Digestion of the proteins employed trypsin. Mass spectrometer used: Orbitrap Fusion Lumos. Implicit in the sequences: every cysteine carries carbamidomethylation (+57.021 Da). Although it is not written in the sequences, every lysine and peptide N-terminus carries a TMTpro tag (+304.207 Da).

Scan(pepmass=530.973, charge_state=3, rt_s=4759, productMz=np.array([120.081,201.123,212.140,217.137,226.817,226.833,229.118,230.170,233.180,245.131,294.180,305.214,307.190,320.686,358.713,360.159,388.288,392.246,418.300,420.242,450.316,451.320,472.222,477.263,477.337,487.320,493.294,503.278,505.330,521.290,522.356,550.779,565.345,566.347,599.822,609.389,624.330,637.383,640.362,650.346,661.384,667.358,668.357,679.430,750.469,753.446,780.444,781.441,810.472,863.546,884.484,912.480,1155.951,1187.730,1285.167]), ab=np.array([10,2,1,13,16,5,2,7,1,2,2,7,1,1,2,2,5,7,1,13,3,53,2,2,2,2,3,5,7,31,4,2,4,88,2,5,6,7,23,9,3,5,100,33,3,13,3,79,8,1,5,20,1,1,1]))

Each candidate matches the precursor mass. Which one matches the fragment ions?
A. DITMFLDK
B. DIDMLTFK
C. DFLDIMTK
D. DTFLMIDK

Selected: D, DTFLMIDK. Count of matched b and y ions: 5 for A, 2 for B, 2 for C and 9 for D.

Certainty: confident
Peak labels: {"imm F": 120.081, "internal-ID-CO": 201.123, "internal-LM-CO": 217.137, "internal-ID": 229.118, "internal-LM": 245.131, "tag ion": 305.214, "internal-MID": 360.159, "a1": 392.246, "b1": 420.242, "y1": 451.320, "a2": 493.294, "b2-H2O": 503.278, "b2": 521.290, "y2": 566.347, "a3": 640.362, "b3-H2O": 650.346, "b3": 668.357, "y3": 679.430, "a4": 753.446, "b4": 781.441, "y4": 810.472, "a5": 884.484, "b5": 912.480}